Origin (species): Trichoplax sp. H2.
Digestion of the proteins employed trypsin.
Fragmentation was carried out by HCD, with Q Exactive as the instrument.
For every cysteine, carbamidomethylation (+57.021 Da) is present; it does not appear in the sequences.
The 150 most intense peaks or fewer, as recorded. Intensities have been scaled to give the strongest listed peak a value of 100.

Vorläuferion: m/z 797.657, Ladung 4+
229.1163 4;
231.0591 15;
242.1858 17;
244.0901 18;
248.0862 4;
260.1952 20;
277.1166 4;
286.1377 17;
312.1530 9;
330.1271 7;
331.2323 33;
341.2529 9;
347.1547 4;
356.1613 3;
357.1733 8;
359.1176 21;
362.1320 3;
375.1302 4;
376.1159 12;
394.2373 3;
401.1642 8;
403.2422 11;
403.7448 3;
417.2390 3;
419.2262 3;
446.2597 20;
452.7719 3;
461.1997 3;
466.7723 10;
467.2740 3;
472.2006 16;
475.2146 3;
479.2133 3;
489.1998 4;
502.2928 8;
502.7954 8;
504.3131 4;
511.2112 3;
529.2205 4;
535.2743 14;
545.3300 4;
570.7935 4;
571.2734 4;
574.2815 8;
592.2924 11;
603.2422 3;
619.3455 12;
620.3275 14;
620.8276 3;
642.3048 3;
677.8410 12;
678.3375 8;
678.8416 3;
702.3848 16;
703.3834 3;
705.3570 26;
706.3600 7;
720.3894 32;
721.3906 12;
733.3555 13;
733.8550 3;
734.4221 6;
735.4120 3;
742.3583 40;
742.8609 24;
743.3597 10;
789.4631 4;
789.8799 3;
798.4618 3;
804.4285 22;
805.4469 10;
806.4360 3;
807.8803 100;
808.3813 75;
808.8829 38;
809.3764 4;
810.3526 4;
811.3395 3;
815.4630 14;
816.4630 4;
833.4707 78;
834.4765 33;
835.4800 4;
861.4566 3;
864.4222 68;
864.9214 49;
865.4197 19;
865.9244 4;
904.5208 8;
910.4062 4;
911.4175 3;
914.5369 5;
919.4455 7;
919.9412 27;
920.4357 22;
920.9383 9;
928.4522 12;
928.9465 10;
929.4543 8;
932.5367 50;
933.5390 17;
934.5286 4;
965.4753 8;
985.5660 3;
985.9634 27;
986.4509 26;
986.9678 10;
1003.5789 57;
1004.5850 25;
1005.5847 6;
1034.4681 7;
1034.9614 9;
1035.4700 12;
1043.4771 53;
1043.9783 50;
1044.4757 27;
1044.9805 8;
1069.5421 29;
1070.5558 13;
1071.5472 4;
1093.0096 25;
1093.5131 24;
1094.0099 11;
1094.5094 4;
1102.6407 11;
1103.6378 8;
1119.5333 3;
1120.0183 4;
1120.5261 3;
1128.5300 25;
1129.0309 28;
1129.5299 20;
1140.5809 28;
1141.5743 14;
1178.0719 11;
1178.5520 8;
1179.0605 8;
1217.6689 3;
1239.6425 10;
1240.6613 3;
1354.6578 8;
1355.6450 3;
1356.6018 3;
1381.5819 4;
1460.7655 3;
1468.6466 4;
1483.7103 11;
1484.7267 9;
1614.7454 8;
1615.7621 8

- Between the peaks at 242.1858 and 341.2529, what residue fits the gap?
  Peak-to-peak difference 99.0671; matches valine (V), residue mass 99.0684.

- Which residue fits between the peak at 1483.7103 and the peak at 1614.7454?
  The gap equals 131.0351 and corresponds to methionine (M), which has a residue mass of 131.0405.

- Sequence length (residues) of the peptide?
  Length: 28 residues.

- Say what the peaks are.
  231.0591 [int DD], 242.1858 [b_2], 244.0901 [int DQ], 260.1952 [y_2], 286.1377 [int AVD], 330.1271 [int VDD], 331.2323 [y_3], 341.2529 [b_3], 357.1733 [int DQL], 359.1176 [int DDQ], 375.1302 [int CVD], 376.1159 [int MED], 401.1642 [int AVDD], 417.2390 [b_7++], 446.2597 [y_4], 466.7723 [b_8++], 467.2740 [b_8++ iso1], 472.2006 [int DDQL], 479.2133 [int VYDT], 489.1998 [int LMED], 502.2928 [b_9++], 502.7954 [b_9++ iso1], 504.3131 [b_4], 535.2743 [y_9++], 545.3300 [y_5], 570.7935 [y_10++], 619.3455 [b_5], 620.3275 [y_11++], 620.8276 [y_11++ iso1], 677.8410 [y_12++], 678.3375 [y_12++ iso1], 678.8416 [y_12++ iso2], 702.3848 [b_6-H2O], 703.3834 [b_6-H2O iso1], 705.3570 [y_6], 706.3600 [y_6 iso1], 720.3894 [b_6], 721.3906 [b_6 iso1], 733.3555 [y_13-H2O++], 733.8550 [y_13-H2O++ iso1], 742.3583 [y_13++], 742.8609 [y_13++ iso1], 743.3597 [y_13++ iso2], 804.4285 [y_7], 807.8803 [y_14++], 808.3813 [y_14++ iso1], 808.8829 [y_14++ iso2], 815.4630 [b_7-H2O], 816.4630 [b_7-H2O iso1], 833.4707 [b_7], 834.4765 [b_7 iso1], 835.4800 [b_7 iso2], 864.4222 [y_15++], 864.9214 [y_15++ iso1], 865.4197 [y_15++ iso2], 865.9244 [y_15++ iso3], 914.5369 [b_8-H2O], 919.4455 [y_16-H2O++], 919.9412 [y_16-NH3++], 920.4357 [y_16-NH3++ iso1], 920.9383 [y_16-NH3++ iso2], 928.4522 [y_16++], 928.9465 [y_16++ iso1], 929.4543 [y_16++ iso2], 932.5367 [b_8], 933.5390 [b_8 iso1], 985.5660 [b_9-H2O], 985.9634 [y_17++], 1003.5789 [b_9], 1004.5850 [b_9 iso1], 1005.5847 [b_9 iso2], 1034.4681 [y_18-H2O++], 1034.9614 [y_18-H2O++ iso1], 1035.4700 [y_18-H2O++ iso2], 1043.4771 [y_18++], 1043.9783 [y_18++ iso1], 1044.4757 [y_18++ iso2], 1044.9805 [y_18++ iso3], 1069.5421 [y_9], 1093.0096 [y_19++], 1093.5131 [y_19++ iso1], 1094.0099 [y_19++ iso2], 1094.5094 [y_19++ iso3], 1102.6407 [b_10], 1103.6378 [b_10 iso1], 1119.5333 [y_20-H2O++], 1120.0183 [y_20-NH3++], 1120.5261 [y_20-NH3++ iso1], 1128.5300 [y_20++], 1129.0309 [y_20++ iso1], 1129.5299 [y_20++ iso2], 1140.5809 [y_10], 1141.5743 [y_10 iso1], 1178.0719 [y_21++], 1217.6689 [b_11], 1239.6425 [y_11], 1354.6578 [y_12], 1460.7655 [b_13], 1483.7103 [y_13], 1614.7454 [y_14], 1615.7621 [y_14 iso1]

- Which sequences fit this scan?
  LKVYDTIVAVDDQLMEDVAHQVCVDALK [99%]

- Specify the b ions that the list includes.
  b2, b3, b4, b5, b6, b7, b8, b9, b10, b11 and b13.

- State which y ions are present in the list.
  y2, y3, y4, y5, y6, y7, y9, y10, y11, y12, y13, y14, y15, y16, y17, y18, y19, y20 and y21.

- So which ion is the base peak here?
  The ion y_14++ gives the peak at m/z 807.8803; it corresponds to the last 14 residues (MEDVAHQVCVDALK), charge 2+.

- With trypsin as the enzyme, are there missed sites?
  1, on the C-terminal side of K2.